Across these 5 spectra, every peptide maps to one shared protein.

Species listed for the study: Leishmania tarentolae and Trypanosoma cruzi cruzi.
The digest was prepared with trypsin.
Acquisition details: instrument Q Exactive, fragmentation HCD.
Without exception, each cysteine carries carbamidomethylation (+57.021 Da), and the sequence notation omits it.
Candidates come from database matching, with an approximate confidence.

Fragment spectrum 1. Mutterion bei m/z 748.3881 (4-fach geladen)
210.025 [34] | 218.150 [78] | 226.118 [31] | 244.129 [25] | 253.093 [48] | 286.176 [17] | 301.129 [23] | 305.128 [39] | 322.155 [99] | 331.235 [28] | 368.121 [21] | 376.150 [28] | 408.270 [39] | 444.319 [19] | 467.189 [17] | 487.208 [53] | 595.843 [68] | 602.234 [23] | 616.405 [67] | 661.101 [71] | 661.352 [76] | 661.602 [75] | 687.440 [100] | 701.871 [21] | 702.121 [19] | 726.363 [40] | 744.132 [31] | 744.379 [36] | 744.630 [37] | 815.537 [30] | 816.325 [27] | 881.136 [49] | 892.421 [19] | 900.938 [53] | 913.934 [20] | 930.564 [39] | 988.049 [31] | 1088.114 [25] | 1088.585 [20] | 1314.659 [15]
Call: WYHDDVTVSTIRPTEPYDKATALLAK
Match probability: 0.99
Peak identities: [(218.150, "y2"), (331.235, "y3"), (444.319, "y4"), (616.405, "y6"), (687.440, "y7"), (815.537, "y8"), (408.270, "y8++"), (930.564, "y9"), (595.843, "y11++"), (988.049, "y18++"), (1088.114, "y20++"), (881.136, "y24+++"), (661.101, "y24++++"), (701.871, "y25++++"), (487.208, "b3"), (602.234, "b4"), (816.325, "b6"), (900.938, "b15++"), (892.421, "b15-NH3++"), (322.155, "a2"), (744.132, "prec-NH3++++"), (244.129, "internal DK"), (253.093, "internal HD"), (286.176, "internal TAL"), (301.129, "internal YH"), (368.121, "internal HDD"), (376.150, "internal PYD"), (467.189, "internal HDDV"), (661.352, "y24++++ 13C"), (661.602, "y24++++ 13C2"), (702.121, "y25++++ 13C"), (744.379, "prec-NH3++++ 13C"), (744.630, "prec-NH3++++ 13C2")]

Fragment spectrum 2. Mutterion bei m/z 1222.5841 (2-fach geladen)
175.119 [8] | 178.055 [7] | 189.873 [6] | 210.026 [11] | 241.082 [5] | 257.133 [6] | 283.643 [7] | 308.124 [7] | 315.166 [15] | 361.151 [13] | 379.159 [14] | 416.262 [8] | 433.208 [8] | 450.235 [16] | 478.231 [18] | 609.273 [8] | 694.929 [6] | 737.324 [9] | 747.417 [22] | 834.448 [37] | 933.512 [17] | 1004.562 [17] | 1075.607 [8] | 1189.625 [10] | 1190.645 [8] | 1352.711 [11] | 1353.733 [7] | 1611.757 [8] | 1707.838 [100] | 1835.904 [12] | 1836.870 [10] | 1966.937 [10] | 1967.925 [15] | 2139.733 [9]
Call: YGSAVMQPEEYNAAVSPAYLQR
Match probability: 0.99
Peak identities: [(175.119, "y1"), (416.262, "y3"), (747.417, "y6"), (834.448, "y7"), (933.512, "y8"), (1004.562, "y9"), (1075.607, "y10"), (1189.625, "y11"), (1352.711, "y12"), (1707.838, "y15"), (1835.904, "y16"), (1966.937, "y17"), (308.124, "b3"), (379.159, "b4"), (478.231, "b5"), (609.273, "b6"), (737.324, "b7"), (361.151, "b4-H2O"), (450.235, "a5"), (315.166, "internal GSAV"), (1967.925, "y17 13C")]

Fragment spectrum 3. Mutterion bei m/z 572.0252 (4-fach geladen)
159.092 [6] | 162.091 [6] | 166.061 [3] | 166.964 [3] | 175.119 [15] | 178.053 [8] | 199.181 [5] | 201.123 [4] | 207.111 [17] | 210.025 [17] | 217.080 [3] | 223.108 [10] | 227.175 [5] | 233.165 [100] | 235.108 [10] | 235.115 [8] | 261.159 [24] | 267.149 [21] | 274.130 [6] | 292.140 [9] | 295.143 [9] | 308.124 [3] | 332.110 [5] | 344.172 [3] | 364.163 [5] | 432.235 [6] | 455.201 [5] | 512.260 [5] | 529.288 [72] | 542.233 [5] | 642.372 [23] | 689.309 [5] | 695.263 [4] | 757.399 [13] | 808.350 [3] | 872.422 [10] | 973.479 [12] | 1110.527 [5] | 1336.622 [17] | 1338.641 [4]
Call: LFFSYGPHPEHTDDIPAWR
Match probability: 0.99
Peak identities: [(175.119, "y1"), (432.235, "y3"), (529.288, "y4"), (642.372, "y5"), (757.399, "y6"), (872.422, "y7"), (973.479, "y8"), (1110.527, "y9"), (1336.622, "y11"), (261.159, "b2"), (344.172, "y2-NH3"), (512.260, "y4-NH3"), (233.165, "a2"), (207.111, "internal FS-CO"), (217.080, "internal TD"), (235.108, "internal FS"), (267.149, "internal FF-CO"), (292.140, "internal GPH"), (295.143, "internal FF"), (308.124, "internal SYG"), (332.110, "internal TDD"), (364.163, "internal HPE"), (455.201, "internal YGPH"), (695.263, "internal PEHTDD"), (159.092, "imm(W)")]

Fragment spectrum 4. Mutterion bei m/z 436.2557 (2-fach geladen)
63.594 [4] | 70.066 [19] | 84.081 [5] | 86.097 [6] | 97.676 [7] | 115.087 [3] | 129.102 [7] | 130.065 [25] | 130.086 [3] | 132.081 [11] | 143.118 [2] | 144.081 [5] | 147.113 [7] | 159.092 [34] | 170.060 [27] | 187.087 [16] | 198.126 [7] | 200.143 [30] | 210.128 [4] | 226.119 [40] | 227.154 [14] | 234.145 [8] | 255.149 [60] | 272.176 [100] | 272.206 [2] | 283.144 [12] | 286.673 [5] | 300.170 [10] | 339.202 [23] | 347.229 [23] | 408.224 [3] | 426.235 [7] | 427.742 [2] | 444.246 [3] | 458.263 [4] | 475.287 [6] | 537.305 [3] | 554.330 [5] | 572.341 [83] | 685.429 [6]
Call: WLPQLSK
Match probability: 0.99
Peak identities: [(147.113, "y1"), (234.145, "y2"), (347.229, "y3"), (475.287, "y4"), (572.341, "y5"), (286.673, "y5++"), (685.429, "y6"), (300.170, "b2"), (129.102, "y1-H2O"), (130.086, "y1-NH3"), (458.263, "y4-NH3"), (554.330, "y5-H2O"), (272.176, "a2"), (427.742, "prec-NH3++"), (198.126, "internal PQ-CO"), (226.119, "internal PQ"), (339.202, "internal LPQ"), (426.235, "internal PQLS"), (70.066, "imm(P)"), (84.081, "imm(K-NH3)"), (86.097, "imm(L/I)"), (159.092, "imm(W)")]

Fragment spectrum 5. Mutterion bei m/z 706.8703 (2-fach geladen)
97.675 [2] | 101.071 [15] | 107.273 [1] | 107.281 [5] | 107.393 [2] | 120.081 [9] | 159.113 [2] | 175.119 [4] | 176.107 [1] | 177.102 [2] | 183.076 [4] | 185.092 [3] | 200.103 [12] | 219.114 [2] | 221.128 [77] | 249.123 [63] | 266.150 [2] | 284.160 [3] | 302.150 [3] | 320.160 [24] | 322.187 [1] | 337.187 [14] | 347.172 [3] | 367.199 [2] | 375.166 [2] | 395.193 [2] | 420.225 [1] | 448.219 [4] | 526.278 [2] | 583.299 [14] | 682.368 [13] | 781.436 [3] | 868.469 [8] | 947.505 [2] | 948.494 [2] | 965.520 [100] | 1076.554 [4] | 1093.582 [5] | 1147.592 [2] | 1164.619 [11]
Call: TFAQPSVVGGFFR
Match probability: 0.99
Peak identities: [(175.119, "y1"), (322.187, "y2"), (526.278, "y4"), (583.299, "y5"), (682.368, "y6"), (781.436, "y7"), (868.469, "y8"), (965.520, "y9"), (1093.582, "y10"), (1164.619, "y11"), (249.123, "b2"), (320.160, "b3"), (448.219, "b4"), (947.505, "y9-H2O"), (948.494, "y9-NH3"), (1076.554, "y10-NH3"), (1147.592, "y11-NH3"), (302.150, "b3-H2O"), (221.128, "a2"), (420.225, "a4"), (185.092, "internal PS"), (200.103, "internal AQ"), (219.114, "internal FA"), (266.150, "internal PSV-H2O"), (284.160, "internal PSV"), (347.172, "internal FAQ"), (101.071, "imm(Q)"), (120.081, "imm(F)")]

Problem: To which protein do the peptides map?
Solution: DNA photolyase, putative (LtaPh_0903600, A0A640K9A1, Leishmania tarentolae).

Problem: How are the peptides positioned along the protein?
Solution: TFAQPSVVGGFFR (422-434), WYHDDVTVSTIRPTEPYDKATALLAK (613-638), LFFSYGPHPEHTDDIPAWR (802-820), WLPQLSK (930-936), YGSAVMQPEEYNAAVSPAYLQR (1003-1024).

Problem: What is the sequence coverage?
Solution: covered=87; length=1078 residues; coverage=8%